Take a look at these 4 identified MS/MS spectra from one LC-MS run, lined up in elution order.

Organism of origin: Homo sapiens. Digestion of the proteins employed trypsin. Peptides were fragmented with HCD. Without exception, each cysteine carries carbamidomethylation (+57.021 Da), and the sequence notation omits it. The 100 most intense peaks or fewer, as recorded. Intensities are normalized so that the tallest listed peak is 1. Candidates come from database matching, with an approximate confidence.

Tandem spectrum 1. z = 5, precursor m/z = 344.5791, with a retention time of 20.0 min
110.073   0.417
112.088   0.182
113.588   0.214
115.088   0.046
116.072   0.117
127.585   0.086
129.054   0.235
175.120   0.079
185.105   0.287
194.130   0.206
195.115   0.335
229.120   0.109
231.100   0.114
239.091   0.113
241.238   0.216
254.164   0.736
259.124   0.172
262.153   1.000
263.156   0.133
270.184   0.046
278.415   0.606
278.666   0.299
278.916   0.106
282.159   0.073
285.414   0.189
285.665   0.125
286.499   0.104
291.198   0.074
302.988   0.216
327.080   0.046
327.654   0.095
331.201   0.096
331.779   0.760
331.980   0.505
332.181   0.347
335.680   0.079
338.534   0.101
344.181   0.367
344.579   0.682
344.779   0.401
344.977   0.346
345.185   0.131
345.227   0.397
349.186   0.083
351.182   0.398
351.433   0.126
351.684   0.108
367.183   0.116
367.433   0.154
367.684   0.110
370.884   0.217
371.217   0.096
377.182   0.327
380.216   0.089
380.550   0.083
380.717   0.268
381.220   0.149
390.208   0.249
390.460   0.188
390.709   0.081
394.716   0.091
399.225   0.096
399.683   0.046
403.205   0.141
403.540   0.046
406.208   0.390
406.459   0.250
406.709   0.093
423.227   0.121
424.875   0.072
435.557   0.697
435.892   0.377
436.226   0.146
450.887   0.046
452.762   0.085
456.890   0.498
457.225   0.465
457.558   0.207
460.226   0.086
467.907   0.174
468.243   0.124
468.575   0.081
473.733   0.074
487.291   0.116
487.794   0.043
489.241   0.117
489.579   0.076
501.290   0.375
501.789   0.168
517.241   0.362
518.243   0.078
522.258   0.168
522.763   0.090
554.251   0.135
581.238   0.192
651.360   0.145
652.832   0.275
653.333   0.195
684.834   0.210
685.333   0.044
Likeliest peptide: PRPPGRPVSGHGM[+15.9949]DSR
Estimated probability: 0.99
Calculated mass: 1717.8431 Da
Taxon: Homo sapiens
Order not fixed by the main ion series: P1-R2, P4-R6, P7-G10
Fragment ions: 262.153: y(2), 331.779: prec-CH4SO^5, 254.164: b(2), 344.579: prec^5, 331.980: prec-CH4SO^5 isotope, 456.890: y(13)+++, 457.225: y(13)+++ isotope, 110.073: imm H, 344.779: prec^5 isotope, 501.290: b(10)++, 517.241: y(5)-CH4SO, 332.181: prec-CH4SO^5 2nd isotope, 344.977: prec^5 2nd isotope, 377.182: y(3), 652.832: y(13)-CH4SO++, 684.834: y(13)++, 457.558: y(13)+++ 2nd isotope, 653.333: y(13)-CH4SO++ isotope, 581.238: y(5), 112.088: imm R-NH3, 501.789: b(10)++ isotope, 263.156: y(2) isotope, 489.241: y(14)+++, 331.201: b(6)++, 399.225: b(12)+++, 380.216: b(11)+++, 127.585: b(2)++, 380.550: b(11)+++ isotope, 175.120: y(1), 518.243: y(5)-CH4SO isotope, 489.579: y(14)+++ isotope, 685.333: y(13)++ isotope

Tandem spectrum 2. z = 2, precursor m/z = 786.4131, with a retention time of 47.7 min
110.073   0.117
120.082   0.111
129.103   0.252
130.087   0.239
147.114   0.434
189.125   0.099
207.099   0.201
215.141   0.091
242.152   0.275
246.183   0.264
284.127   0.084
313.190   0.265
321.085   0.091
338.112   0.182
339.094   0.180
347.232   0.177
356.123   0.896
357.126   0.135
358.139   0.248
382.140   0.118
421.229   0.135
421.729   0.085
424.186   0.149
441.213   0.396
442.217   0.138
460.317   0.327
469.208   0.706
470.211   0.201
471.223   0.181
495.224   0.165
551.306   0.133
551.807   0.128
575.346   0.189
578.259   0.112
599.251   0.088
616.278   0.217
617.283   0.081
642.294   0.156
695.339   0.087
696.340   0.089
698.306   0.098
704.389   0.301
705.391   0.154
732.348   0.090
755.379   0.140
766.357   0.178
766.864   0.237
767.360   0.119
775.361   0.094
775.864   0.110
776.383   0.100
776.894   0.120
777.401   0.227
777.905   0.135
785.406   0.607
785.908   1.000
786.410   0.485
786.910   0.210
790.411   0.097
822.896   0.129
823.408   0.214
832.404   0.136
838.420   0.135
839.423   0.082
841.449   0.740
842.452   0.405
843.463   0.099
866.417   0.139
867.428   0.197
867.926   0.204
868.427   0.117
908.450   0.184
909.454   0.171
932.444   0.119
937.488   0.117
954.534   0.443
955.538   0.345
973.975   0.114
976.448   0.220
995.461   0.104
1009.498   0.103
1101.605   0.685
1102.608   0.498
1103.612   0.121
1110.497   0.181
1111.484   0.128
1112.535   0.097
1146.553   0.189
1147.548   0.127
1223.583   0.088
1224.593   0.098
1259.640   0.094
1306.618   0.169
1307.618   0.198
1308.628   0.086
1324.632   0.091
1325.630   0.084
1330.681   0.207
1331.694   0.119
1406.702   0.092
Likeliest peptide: [+42.0106]-SNNIFLHEDLTVK
Estimated probability: 0.99
Calculated mass: 1570.7991 Da
Taxon: Homo sapiens
Order not fixed by the main ion series: S1-N3
Fragment ions: 841.449: y(7), 1101.605: y(9), 1102.608: y(9) isotope, 786.410: prec++, 954.534: y(8), 147.114: y(1), 842.452: y(7) isotope, 955.538: y(8) isotope, 460.317: y(4), 704.389: y(6), 246.183: y(2), 129.103: y(1)-H2O, 358.139: b(3), 130.087: y(1)-NH3, 786.910: prec++ isotope, 575.346: y(5), 471.223: b(4), 347.232: y(3), 495.224: int. LHED, 705.391: y(6) isotope, 421.229: y(7)++, 551.306: y(9)++, 551.807: y(9)++ isotope, 1103.612: y(9) 2nd isotope, 382.140: int. HED, 110.073: imm H, 120.082: imm F, 843.463: y(7) 2nd isotope, 421.729: y(7)++ isotope

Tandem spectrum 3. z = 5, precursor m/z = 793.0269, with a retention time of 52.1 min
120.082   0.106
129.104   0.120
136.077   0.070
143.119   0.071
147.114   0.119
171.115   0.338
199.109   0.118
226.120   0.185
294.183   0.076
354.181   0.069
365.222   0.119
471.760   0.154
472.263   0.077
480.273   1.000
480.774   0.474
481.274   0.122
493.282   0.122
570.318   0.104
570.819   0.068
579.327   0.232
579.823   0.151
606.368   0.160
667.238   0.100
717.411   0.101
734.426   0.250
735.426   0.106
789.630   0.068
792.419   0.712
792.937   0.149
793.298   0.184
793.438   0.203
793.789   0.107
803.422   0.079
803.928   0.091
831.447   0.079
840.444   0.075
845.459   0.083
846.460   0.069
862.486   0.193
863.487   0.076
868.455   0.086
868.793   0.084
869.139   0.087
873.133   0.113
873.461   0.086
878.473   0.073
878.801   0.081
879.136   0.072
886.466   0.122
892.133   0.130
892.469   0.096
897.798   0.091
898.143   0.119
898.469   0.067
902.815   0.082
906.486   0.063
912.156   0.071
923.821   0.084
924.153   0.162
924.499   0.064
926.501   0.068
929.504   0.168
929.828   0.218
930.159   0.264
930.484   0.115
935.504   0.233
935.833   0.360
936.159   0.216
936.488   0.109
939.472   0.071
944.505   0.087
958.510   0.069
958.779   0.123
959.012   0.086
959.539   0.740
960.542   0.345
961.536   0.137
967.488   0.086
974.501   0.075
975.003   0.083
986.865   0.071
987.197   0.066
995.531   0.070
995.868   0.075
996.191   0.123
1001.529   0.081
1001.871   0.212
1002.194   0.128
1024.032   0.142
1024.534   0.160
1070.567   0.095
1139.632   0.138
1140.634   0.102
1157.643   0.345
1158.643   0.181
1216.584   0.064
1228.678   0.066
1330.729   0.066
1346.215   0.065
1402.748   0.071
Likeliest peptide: IGSGSFGTVYKGKWHGDVAVKMLNVTAPTPQQLQAFK
Estimated probability: 0.90
Calculated mass: 3960.0720 Da
Taxon: Homo sapiens
Order not fixed by the main ion series: I1-G2, S3-H15, G16-A19, K21-T26, P28-T29
Fragment ions: 480.273: y(8)++, 959.539: y(8), 480.774: y(8)++ isotope, 935.833: b(27)+++ isotope, 960.542: y(8) isotope, 1157.643: y(10), 171.115: b(2), 734.426: y(6), 935.504: b(27)+++, 579.327: y(10)++, 1001.871: b(29)+++ isotope, 862.486: y(7), 226.120: int. PQ, 1158.643: y(10) isotope, 606.368: y(5), 1024.534: b(20)++ isotope, 471.760: y(8)-NH3++, 1024.032: b(20)++, 1139.632: y(10)-H2O, 493.282: y(4), 481.274: y(8)++ 2nd isotope, 129.104: y(1)-H2O, 147.114: y(1), 365.222: y(3), 199.109: int. PT, 120.082: imm F, 735.426: y(6) isotope, 570.318: y(10)-H2O++, 1140.634: y(10)-H2O isotope, 803.928: b(15)++ isotope, 975.003: b(19)++ isotope, 845.459: y(7)-NH3, 1001.529: b(29)+++, 803.422: b(15)++, 472.263: y(8)-NH3++ isotope, 863.487: y(7) isotope, 294.183: y(2), 974.501: b(19)++, 143.119: a(2), 1402.748: b(27)++, 136.077: imm Y, 354.181: int. PQQ, 846.460: y(7)-NH3 isotope, 570.819: y(10)-H2O++ isotope, 789.630: prec-NH3^5, 1228.678: y(11)

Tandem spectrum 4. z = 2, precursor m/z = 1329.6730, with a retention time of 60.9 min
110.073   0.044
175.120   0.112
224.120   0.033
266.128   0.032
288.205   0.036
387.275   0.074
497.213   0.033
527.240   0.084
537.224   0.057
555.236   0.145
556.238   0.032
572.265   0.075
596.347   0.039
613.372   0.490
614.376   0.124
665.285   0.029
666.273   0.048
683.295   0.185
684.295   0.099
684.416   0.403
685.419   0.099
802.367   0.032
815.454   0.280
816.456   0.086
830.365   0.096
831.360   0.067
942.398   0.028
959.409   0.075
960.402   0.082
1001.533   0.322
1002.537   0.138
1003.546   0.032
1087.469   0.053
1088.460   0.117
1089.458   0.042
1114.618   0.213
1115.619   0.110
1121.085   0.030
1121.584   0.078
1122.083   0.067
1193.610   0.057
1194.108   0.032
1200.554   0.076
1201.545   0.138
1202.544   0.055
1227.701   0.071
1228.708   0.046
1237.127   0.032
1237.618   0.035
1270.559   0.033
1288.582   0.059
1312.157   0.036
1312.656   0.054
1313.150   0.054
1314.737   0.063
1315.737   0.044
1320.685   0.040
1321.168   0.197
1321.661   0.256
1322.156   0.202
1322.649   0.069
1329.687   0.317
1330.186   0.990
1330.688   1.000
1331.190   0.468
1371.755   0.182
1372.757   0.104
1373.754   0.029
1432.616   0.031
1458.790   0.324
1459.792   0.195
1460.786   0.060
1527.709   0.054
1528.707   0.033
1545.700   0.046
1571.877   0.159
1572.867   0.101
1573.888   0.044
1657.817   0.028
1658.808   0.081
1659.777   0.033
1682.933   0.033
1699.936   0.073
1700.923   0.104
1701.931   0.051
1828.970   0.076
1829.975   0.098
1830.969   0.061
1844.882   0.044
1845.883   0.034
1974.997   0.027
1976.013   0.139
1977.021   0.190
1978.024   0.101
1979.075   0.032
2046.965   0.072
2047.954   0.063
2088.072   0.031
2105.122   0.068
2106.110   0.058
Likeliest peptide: WSGSHQFEQLSGSILWMAPEVIR
Estimated probability: 0.99
Calculated mass: 2657.3060 Da
Taxon: Homo sapiens
Order not fixed by the main ion series: W1-S4, P19-E20
Fragment ions: 613.372: y(5), 684.416: y(6), 1458.790: y(13), 1001.533: y(8), 815.454: y(7), 1321.661: prec-NH3++ isotope, 1114.618: y(9), 1322.156: prec-NH3++ 2nd isotope, 1321.168: prec-NH3++, 1459.792: y(13) isotope, 683.295: b(6), 1371.755: y(12), 1571.877: y(14), 555.236: b(5), 1002.537: y(8) isotope, 614.376: y(5) isotope, 175.120: y(1), 1115.619: y(9) isotope, 1372.757: y(12) isotope, 684.295: b(6) isotope, 685.419: y(6) isotope, 1829.975: y(16) isotope, 830.365: b(7), 816.456: y(7) isotope, 527.240: a(5), 1828.970: y(16), 1200.554: b(10), 959.409: b(8), 387.275: y(3), 1699.936: y(15), 1227.701: y(10), 1322.649: prec-NH3++ 3rd isotope, 1314.737: y(11), 1830.969: y(16) 2nd isotope, 1460.786: y(13) 2nd isotope, 537.224: b(5)-H2O, 1527.709: b(14)-NH3, 1087.469: b(9), 666.273: b(6)-NH3, 1228.708: y(10) isotope, 110.073: imm H, 1315.737: y(11) isotope, 596.347: y(5)-NH3, 288.205: y(2), 1270.559: b(11)-NH3, 1528.707: b(14)-NH3 isotope, 556.238: b(5) isotope, 1003.546: y(8) 2nd isotope, 266.128: int. HQ, 802.367: a(7), 1121.085: y(19)++, 665.285: b(6)-H2O, 1373.754: y(12) 2nd isotope, 1657.817: b(15)